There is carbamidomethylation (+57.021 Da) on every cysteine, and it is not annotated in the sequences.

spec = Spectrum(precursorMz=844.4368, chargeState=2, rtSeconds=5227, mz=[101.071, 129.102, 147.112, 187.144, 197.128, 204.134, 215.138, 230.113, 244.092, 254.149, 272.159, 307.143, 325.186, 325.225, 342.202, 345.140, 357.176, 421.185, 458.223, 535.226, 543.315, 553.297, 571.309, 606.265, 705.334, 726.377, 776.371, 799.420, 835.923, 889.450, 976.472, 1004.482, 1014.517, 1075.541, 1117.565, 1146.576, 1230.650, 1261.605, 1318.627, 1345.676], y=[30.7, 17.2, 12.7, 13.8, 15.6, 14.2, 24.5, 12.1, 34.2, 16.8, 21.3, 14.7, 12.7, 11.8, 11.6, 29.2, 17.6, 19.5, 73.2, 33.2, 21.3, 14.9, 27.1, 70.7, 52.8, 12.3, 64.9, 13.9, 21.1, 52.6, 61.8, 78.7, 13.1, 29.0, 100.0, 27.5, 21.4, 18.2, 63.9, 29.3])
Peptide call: LTQDILDLAVANNCK (firm)
Mods: only the fixed ones; Calculated monoisotopic mass: 1686.8611 Da; Error: -1.2 ppm; Intensity explained: 76%; Backbone bonds with an ion: 13 of 14; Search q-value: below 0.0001; Species: Bacteroides intestinalis; Neutral mass: 1686.859 Da; Residues the ladder does not order: L1-T2
Marked peaks: y1+ 147.112, y2+ 307.143, y3+ 421.185, y4+ 535.226, y5+ 606.265, y6+ 705.334, y7+ 776.371, y8+ 889.450, y9+ 1004.482, y10+ 1117.565, y11+ 1230.650, y12+ 1345.676, b2+ 215.138, b4+ 458.223, b5+ 571.309, b7+ 799.420, y1-H2O+ 129.102, b2-H2O+ 197.128, b3-H2O+ 325.186, b5-H2O+ 553.297, a2+ 187.144, a5+ 543.315, p-NH3++ 835.923, TQ internal 230.113, QD internal 244.092, DIL internal 342.202, TQD internal 345.140, QDI internal 357.176, immonium Q 101.071
Likely also present: IGTVGDAVSYIEEHAK (2+), giving b3+ 272.159, y6+ 726.377, y8+ 976.472, y9+ 1075.541, y10+ 1146.576, y11+ 1261.605, y12+ 1318.627

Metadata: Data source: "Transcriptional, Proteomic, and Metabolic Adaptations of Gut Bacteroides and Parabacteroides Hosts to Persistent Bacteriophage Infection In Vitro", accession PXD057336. Digestion was done with trypsin. The instrument in this experiment was Orbitrap Exploris 480; ions were fragmented by HCD.